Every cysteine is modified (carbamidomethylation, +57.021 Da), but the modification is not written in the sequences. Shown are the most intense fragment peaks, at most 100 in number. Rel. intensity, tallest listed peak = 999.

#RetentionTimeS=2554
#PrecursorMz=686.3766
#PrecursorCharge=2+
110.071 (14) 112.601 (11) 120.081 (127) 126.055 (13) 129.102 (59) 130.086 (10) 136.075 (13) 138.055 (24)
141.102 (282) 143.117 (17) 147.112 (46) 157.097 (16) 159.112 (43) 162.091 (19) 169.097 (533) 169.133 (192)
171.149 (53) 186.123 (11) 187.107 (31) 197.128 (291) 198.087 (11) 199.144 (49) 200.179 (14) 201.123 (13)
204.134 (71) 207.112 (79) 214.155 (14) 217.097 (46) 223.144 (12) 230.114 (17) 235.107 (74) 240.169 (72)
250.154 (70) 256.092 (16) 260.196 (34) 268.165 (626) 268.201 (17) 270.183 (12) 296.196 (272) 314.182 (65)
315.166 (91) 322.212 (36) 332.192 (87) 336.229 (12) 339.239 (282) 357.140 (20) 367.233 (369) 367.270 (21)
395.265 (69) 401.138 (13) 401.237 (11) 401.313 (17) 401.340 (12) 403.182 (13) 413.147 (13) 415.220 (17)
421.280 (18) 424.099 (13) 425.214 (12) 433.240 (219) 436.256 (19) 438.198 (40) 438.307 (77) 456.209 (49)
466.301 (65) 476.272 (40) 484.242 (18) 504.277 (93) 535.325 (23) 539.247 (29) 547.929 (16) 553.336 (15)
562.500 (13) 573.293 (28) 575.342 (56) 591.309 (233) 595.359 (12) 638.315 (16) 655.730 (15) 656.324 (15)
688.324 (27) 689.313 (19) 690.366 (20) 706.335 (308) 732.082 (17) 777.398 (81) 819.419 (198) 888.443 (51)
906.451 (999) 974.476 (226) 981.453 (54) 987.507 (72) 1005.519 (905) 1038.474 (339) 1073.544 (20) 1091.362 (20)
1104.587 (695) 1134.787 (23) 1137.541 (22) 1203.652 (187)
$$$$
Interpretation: APVVVSIDSATQGK
ID confidence: secure, 99%
PTMs: none; Elemental formula: C59H102N16O21; Calculated mass: 1370.7405 Da; Mass error: -1.4 ppm; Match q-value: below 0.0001; Protein's organism: Schistosoma mansoni; Residues whose order the peaks leave open: A1-P2
Ion assignments: 906.451 y9, 1005.519 y10, 1104.587 y11, 268.165 b3, 169.097 b2, 367.233 b4, 706.335 y7, 197.128 PV internal, 339.239 a4, 141.102 a2, 296.196 PVV internal, 591.309 y6, 433.240 y4, 819.419 y8, 169.133 PV-CO internal, 1203.652 y12, 504.277 y5, 315.166 y3-NH3, 332.192 y3, 438.307 a5, 987.507 y10-H2O, 240.169 a3, 204.134 y2, 250.154 b3-H2O, 395.265 PVVV internal, 314.182 y3-H2O, 466.301 b5, 129.102 y1-H2O, 171.149 VV-CO internal, 888.443 y9-H2O, 199.144 VV internal, 147.112 y1, 187.107 y2-NH3, 573.293 y6-H2O, 688.324 y7-H2O, 535.325 b6-H2O, 689.313 y7-NH3, 415.220 VSID internal, 230.114 TQ internal, 553.336 b6, 403.182 SIDS internal, 201.123 SI internal, 186.123 y2-H2O, 130.086 y1-NH3
Probable second peptide in the scan: FSVGGM[Oxidation]SDVSEIK, charge 2, m/z 686.33; its peaks: 235.107 b2, 260.196 y2, 476.272 y4, 575.342 y5, 690.366 y6, 777.398 y7, 981.453 y9, 1038.474 y10, 1137.541 y11

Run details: The specimen is from Schistosoma mansoni. Sample details: material: esophageal fragment of adult worm; time: adult, 45 days after mouse infection. Digestion: trypsin. Instrument | Q Exactive HF.